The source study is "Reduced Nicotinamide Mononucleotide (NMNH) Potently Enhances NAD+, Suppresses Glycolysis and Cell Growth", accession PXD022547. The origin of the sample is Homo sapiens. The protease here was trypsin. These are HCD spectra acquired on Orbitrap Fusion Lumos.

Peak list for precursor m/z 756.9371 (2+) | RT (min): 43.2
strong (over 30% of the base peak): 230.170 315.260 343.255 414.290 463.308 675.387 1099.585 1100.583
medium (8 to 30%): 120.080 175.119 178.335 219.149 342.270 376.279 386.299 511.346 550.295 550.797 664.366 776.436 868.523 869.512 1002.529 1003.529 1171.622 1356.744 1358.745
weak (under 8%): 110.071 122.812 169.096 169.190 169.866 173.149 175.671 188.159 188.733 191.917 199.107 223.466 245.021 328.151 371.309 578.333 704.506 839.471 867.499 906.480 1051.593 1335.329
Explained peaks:
  230.170 tag ion
  414.290 b2
  343.255 b1
  463.308 y2
  675.387 y4
  315.260 a1
  1099.585 y8
  1003.529 y7 isotope
  1002.529 y7
  776.436 y5
  376.279 y1
  550.295 y8^2+
  386.299 a2
  511.346 b3
  578.333 y3
  328.151 int PET
  199.107 int TP
  169.096 int AP
Leading candidate: (+229.16)-IAPPETPDSK(+229.16) 0.99
Modified residues: a TMT 6/10/11-plex tag on the N-terminus and a TMT 6/10/11-plex tag on K10
Chemical formula: C62[13C]8H115N13[15N]2O21
Calculated mass: 1511.8601 Da
Mass error: -0.3 ppm
Explained intensity: 63%
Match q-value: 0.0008
Residues the ladder does not order: P4-E5